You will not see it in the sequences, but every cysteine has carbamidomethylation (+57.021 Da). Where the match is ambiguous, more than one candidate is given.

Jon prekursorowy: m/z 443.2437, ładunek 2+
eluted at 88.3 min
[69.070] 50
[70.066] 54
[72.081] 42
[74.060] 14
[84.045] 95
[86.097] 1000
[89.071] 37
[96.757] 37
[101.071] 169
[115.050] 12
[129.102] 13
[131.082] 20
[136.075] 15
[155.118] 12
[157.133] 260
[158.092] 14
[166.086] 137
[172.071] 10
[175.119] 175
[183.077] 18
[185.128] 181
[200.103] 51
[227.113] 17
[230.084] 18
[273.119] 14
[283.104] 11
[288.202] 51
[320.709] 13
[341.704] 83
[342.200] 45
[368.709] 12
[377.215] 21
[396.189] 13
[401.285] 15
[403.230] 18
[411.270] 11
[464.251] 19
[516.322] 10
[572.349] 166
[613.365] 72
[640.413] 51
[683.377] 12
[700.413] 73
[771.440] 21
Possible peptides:
1. GGGTPLLDR: 99%
Modifications: none | Monoisotopic mass: 884.4716 Da | Matched intensity: 46% | Bond coverage: 5 of 8 | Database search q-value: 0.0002 | Neutral mass: 884.473 Da
What each peak is:
ion	m/z
imm. L/I	86.10
y(1)	175.12
y(5)	613.37
imm. P	70.07
internal LLD	342.20
y(7)	771.44
y(7)-H2O++	377.22
y(3)	403.23
y(1)-NH3	158.09
imm. T	74.06
b(4)	273.12
b(2)	115.05
b(3)	172.07

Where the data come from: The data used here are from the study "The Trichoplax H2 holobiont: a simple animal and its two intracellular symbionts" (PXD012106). Sample source (organism): Trichoplax sp. H2. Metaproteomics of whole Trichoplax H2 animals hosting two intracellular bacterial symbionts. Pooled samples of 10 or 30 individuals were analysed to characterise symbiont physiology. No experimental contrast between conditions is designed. Sample conditions: material: whole animals. The sample was digested using trypsin. How were the spectra acquired? On Q Exactive, using HCD.